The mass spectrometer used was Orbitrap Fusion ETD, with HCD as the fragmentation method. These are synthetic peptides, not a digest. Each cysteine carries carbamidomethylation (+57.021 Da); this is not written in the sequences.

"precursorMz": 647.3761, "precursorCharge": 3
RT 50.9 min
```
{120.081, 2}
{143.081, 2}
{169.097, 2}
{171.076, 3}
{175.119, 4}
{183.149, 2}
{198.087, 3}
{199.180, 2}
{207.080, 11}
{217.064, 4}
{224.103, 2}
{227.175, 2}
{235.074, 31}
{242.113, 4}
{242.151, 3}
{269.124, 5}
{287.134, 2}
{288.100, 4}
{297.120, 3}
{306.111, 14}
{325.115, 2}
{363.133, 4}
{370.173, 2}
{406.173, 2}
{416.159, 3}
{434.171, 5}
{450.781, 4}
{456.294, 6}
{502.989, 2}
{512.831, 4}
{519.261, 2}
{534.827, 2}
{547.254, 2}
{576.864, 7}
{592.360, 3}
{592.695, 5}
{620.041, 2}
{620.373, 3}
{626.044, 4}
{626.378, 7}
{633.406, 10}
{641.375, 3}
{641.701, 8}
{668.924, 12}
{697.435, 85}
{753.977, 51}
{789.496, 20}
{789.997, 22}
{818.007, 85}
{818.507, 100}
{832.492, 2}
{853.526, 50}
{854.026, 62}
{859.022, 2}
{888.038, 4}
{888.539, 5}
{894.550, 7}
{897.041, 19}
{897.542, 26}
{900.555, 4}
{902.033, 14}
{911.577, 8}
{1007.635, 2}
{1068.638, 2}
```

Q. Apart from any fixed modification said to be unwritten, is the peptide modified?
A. Yes, the peptide has oxidation on M1.

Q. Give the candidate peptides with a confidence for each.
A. {"M[Oxidation]SAGALGALQLPGVLTRLR": "almost certain, 99%"}

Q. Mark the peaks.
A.
- y1, 175.12
- y8, 911.58
- y8++, 456.29
- y9++, 512.83
- y10++, 576.86
- y11++, 633.41
- y12++, 668.92
- y13++, 697.44
- y14++, 753.98
- y15++, 789.50
- y16++, 818.01
- y17++, 853.53
- y18++, 897.04
- b2, 235.07
- b3, 306.11
- b4, 363.13
- b5, 434.17
- b6, 547.25
- y8-NH3, 894.55
- y9-NH3, 1007.64
- y18-H2O++, 888.04
- b2-CH4SO, 171.08
- b2-H2O, 217.06
- b3-CH4SO, 242.11
- b3-H2O, 288.10
- b5-CH4SO, 370.17
- b5-H2O, 416.16
- a2, 207.08
- a5, 406.17
- a6, 519.26
- precursor-CH4SO+++, 626.04
- precursor-H2O+++, 641.38
- precursor-NH3+++, 641.70
- int(LQ), 242.15
- int(SAGA), 287.13
- precursor-CH4SO+++ isotope, 626.38
- y15++ isotope, 790.00
- y16++ isotope, 818.51
- y17++ isotope, 854.03
- y18-H2O++ isotope, 888.54
- y18++ isotope, 897.54

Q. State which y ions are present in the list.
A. y1, y8, y9, y10, y11, y12, y13, y14, y15, y16, y17 and y18.

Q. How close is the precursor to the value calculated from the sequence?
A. Calculation gives m/z 647.3752, hence an error of +1.4 ppm.

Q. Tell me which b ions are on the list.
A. b2, b3, b4, b5 and b6.